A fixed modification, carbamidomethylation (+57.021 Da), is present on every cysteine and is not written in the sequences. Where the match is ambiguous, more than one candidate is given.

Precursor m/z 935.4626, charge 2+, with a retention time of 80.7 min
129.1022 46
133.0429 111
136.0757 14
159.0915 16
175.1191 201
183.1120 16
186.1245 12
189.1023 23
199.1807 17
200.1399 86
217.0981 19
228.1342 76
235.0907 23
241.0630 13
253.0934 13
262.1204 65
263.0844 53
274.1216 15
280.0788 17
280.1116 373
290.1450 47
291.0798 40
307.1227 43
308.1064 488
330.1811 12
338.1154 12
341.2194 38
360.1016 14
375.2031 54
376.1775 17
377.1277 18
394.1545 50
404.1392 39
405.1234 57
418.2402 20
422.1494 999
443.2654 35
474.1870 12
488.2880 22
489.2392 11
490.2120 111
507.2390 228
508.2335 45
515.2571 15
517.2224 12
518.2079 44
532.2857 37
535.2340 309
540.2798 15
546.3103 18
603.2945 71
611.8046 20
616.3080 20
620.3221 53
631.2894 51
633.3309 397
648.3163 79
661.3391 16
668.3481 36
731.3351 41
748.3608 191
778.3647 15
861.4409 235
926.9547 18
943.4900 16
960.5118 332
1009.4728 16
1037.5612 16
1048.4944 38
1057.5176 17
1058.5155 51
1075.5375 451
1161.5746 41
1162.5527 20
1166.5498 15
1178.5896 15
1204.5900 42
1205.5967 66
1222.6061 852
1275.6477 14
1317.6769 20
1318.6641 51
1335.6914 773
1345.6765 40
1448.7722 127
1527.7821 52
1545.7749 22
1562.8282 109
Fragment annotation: b3 at 422.15, y10 at 1222.61, y11 at 1335.69, b2 at 308.11, y9 at 1075.54, y5 at 633.33, a2 at 280.11, y8 at 960.51, b4 at 535.23, y7 at 861.44, a4 at 507.24, y1 at 175.12, y6 at 748.36, y12 at 1448.77, a1 at 133.04, y13 at 1562.83, NI-CO internal at 200.14, b5 at 648.32, NI internal at 228.13, y10-NH3++ at 603.29, FN internal at 262.12, b3-NH3 at 405.12, FNI internal at 375.20, a5 at 620.32, b5-NH3 at 631.29, y9-NH3 at 1058.52, y11-NH3 at 1318.66, a3 at 394.15, y2 at 290.15, b4-NH3 at 518.21, y10-H2O at 1204.59, y6-NH3 at 731.34, b3-H2O at 404.14, NIL internal at 341.22, y4 at 532.29, y11++ at 668.35, FNIL internal at 488.29, y10++ at 611.80, y5-NH3 at 616.31, y11-H2O at 1317.68, y3 at 418.24, parent-NH3++ at 926.95, y9-H2O at 1057.52, b8 at 1009.47, y8-NH3 at 943.49, y4-NH3 at 515.26, b6-NH3 at 778.36, b4-H2O at 517.22
First choice: CFNILFDVIDTNKDR
Posterior probability: 99%
Modified residues: only the fixed ones; Error: +0.8 ppm; Bond coverage: 13 of 14; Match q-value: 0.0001; From protein: EF-hand domain-containing protein (DPMN_065613, A0A9D3YSH6); Taxon: Dreissena polymorpha; Residues the ladder does not order: C1-F2

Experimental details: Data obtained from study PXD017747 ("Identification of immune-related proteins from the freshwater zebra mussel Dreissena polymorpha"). The sample is from Dreissena polymorpha. Protease for the digest: trypsin. Recorded on Q Exactive HF.